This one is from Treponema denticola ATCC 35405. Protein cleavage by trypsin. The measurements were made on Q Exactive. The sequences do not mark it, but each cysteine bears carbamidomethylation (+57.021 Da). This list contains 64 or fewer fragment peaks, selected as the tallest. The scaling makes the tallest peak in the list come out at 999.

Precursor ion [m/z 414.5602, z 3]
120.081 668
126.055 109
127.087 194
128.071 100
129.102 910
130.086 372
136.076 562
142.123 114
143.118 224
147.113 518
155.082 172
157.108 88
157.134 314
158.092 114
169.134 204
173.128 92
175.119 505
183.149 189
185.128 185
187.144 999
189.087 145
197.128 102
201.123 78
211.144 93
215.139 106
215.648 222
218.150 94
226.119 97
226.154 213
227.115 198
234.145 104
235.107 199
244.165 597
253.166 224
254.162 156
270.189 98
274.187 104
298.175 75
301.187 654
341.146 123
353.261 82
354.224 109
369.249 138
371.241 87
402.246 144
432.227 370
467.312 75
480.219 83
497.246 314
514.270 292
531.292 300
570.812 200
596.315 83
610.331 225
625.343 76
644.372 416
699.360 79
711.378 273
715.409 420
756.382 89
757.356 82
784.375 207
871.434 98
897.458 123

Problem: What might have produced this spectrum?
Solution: TIRPQDVMGPK - 99%

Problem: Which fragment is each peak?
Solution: 129.102 = y1-H2O | 130.086 = y1-NH3 | 147.113 = y1 | 187.144 = a2 | 197.128 = b2-H2O | 215.139 = b2 | 226.154 = y2-H2O | 244.165 = y2 | 301.187 = y3 | 341.146 = int. PQD | 371.241 = b3 | 432.227 = y4 | 497.246 = int. RPQD | 514.270 = y9++ | 531.292 = y5 | 570.812 = y10++ | 711.378 = b6 | 757.356 = y7-NH3 | 871.434 = y8